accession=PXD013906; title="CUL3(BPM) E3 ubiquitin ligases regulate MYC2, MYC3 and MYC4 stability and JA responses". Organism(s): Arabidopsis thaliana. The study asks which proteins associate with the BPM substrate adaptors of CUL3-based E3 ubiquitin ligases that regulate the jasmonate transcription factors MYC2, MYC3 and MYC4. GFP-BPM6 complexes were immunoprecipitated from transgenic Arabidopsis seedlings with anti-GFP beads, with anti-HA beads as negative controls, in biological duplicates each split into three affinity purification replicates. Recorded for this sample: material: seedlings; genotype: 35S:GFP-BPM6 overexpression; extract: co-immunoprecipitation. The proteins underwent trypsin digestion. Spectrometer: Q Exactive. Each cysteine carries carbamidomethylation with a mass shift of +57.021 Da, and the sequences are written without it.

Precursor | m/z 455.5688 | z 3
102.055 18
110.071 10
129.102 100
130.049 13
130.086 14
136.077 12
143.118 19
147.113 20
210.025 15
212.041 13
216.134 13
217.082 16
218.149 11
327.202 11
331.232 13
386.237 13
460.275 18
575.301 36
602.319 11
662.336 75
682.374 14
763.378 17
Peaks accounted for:
ion	m/z
y1	147.11
y2	218.15
y3	331.23
y4	460.28
y5	575.30
y6	662.34
y7	763.38
b2	216.13
b4	386.24
b6	602.32
y1-H2O	129.10
y1-NH3	130.09
SE internal	217.08
immonium E	102.06
Candidates, best first:
1. SKAVSETSDELAK - 0.99
Mods: none
Monoisotopic mass: 1363.6831 Da
Cleavages seen: 9 of 12
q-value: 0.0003
Observed mass: 1363.685 Da
Order not fixed by the main ion series: S1-K2, A3-V4, S5-E6